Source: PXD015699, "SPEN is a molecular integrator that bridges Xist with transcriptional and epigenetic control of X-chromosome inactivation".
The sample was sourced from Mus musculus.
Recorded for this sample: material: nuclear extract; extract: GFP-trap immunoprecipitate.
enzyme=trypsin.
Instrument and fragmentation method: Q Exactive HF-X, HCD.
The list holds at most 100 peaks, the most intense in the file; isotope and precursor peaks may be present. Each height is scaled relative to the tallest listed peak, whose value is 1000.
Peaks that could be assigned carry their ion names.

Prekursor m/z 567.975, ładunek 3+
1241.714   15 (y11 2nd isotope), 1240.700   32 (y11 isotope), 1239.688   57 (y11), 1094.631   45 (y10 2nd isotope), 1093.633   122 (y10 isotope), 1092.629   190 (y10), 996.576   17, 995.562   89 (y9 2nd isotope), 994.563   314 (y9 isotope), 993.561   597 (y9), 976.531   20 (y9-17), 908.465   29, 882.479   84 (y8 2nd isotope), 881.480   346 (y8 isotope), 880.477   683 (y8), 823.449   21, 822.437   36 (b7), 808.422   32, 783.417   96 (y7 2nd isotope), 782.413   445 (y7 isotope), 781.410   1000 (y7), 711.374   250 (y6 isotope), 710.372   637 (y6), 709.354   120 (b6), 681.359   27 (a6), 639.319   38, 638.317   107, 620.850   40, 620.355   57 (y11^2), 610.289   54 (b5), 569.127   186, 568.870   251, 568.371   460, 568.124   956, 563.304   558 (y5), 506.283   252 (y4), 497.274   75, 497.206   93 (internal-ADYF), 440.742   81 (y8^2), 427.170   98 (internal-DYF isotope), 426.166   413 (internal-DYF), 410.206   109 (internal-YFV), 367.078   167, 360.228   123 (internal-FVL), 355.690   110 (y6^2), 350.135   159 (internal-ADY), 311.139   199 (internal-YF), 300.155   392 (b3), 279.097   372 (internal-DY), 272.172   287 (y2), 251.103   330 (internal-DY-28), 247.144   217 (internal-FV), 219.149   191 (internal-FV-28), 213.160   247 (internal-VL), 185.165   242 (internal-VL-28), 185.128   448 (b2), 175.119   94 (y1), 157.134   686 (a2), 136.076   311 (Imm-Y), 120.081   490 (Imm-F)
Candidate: LADYFVLVAFGPHPR [99%]
Bonds covered: 12 of 14
Protein's organism: Mus musculus
Precursor neutral mass: 1700.903 Da
Stretches of unproven order: L1-A2, P12-H13